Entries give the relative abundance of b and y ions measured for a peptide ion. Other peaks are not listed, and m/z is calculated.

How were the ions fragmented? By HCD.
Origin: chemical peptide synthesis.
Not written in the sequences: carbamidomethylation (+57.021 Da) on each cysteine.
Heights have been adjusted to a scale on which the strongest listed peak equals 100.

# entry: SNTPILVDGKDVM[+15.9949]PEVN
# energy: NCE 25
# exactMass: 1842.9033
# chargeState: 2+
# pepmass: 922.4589
Product m/z             Relative intensity (%)  label
-----------------------------------------------------------------------
133.061                 4                       y1
202.082                 20                      b2
232.129                 12                      y2
303.130                 23                      b3
400.183                 2                       b4
458.225                 100                     y4
513.267                 13                      b5
605.260                 13                      y5
626.351                 16                      b6
693.850                 6                       b13++
725.419                 19                      b7
771.398                 49                      y14++
806.898                 21                      b15++
821.921                 10                      y15++
840.446                 6                       b8
856.432                 27                      b16++
947.450                 4                       y8
1004.472                15                      y9
1025.563                2                       b10
1119.499                50                      y10
1140.589                2                       b11
1218.567                29                      y11
1239.658                16                      b12
1331.651                19                      y12
1386.693                56                      b13
1444.735                4                       y13
1541.788                11                      y14
1612.789                3                       b15

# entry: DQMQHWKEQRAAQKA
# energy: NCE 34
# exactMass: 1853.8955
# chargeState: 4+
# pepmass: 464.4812
Product m/z             Relative intensity (%)  label
-----------------------------------------------------------------------
218.150                 48                      y2
244.093                 85                      b2
375.133                 6                       b3
386.725                 51                      y7++
405.891                 21                      y10+++
451.246                 55                      y8++
451.578                 78                      y11+++
494.264                 18                      y12+++
515.294                 47                      y9++
537.944                 100                     y13+++
608.333                 58                      y10++
676.863                 67                      y11++
901.485                 17                      y8
1029.580                11                      y9

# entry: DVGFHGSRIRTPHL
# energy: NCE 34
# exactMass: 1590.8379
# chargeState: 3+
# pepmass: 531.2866
Product m/z             Relative intensity (%)  label
-----------------------------------------------------------------------
132.102                 12                      y1
215.103                 11                      b2
269.161                 2                       y2
272.124                 4                       b3
366.214                 2                       y3
490.293                 1                       y8++
518.804                 7                       y9++
587.334                 18                      y10++
660.868                 9                       y11++
689.379                 100                     y12++
730.879                 3                       b13++
738.913                 2                       y13++

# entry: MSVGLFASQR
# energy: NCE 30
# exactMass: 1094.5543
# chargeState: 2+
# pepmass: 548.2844
Product m/z             Relative intensity (%)  label
-----------------------------------------------------------------------
175.119                 6                       y1
219.080                 25                      b2
303.178                 3                       y2
304.661                 1                       y5++
318.148                 3                       b3
361.203                 3                       y6++
375.170                 8                       b4
389.714                 1                       y7++
390.210                 13                      y3
439.248                 3                       y8++
461.247                 32                      y4
482.764                 1                       y9++
488.254                 2                       b5
608.315                 74                      y5
635.322                 1                       b6
721.399                 22                      y6
778.421                 100                     y7
877.489                 32                      y8
964.521                 26                      y9

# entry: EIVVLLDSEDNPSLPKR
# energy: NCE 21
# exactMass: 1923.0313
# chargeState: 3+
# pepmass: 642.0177
Product m/z             Relative intensity (%)  label
-----------------------------------------------------------------------
175.119                 4                       y1
243.134                 21                      b2
342.202                 19                      b3
441.271                 9                       b4
528.278                 23                      y9++
554.355                 7                       b5
571.794                 18                      y10++
629.307                 60                      y11++
685.849                 94                      y12++
742.391                 100                     y13++
791.925                 51                      y14++
841.460                 66                      y15++

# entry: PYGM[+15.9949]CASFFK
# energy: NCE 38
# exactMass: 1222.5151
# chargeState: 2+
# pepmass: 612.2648
Product m/z             Relative intensity (%)  label
-----------------------------------------------------------------------
147.113                 100                     y1
261.123                 38                      b2
294.181                 79                      y2
318.145                 35                      b3
441.250                 44                      y3
465.180                 19                      b4
528.282                 49                      y4
599.319                 34                      y5
625.211                 12                      b5
759.349                 39                      y6
783.280                 10                      b7
963.406                 25                      y8
1126.470                23                      y9

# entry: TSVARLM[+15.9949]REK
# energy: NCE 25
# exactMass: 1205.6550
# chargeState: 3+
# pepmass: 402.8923
Product m/z             Relative intensity (%)  label
-----------------------------------------------------------------------
147.113                 2                       y1
189.087                 16                      b2
424.742                 1                       y6++
460.261                 33                      y7++
509.795                 100                     y8++
553.311                 88                      y9++
692.376                 1                       y5

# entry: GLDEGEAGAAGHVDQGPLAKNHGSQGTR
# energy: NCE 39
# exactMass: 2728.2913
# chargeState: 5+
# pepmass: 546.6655
Product m/z             Relative intensity (%)  label
-----------------------------------------------------------------------
171.113                 18                      b2
175.119                 30                      y1
276.167                 4                       y2
286.139                 46                      y8+++
286.140                 46                      b3
333.188                 21                      y3
371.683                 34                      y7++
415.182                 4                       b4
422.562                 12                      y12+++
428.705                 25                      y8++
441.569                 5                       y13+++
461.247                 18                      y4
492.752                 28                      y9++
528.271                 50                      y10++
548.279                 28                      y5
555.620                 4                       y16+++
584.813                 28                      y11++
601.307                 21                      y17+++
605.300                 100                     y6
620.314                 19                      y18+++
625.306                 11                      b20+++
633.339                 39                      y12++
643.993                 22                      y19+++
661.850                 36                      y13++
667.672                 8                       y20+++
686.679                 33                      y21+++
725.879                 8                       y14++
742.359                 63                      y7
753.372                 6                       y23+++
781.348                 5                       b17++
783.393                 44                      y15++
832.927                 24                      y16++
856.402                 64                      y8
901.456                 7                       y17++
929.967                 7                       y18++
984.497                 24                      y9
1055.534                12                      y10
1168.618                5                       y11
1265.671                6                       y12
1322.692                4                       y13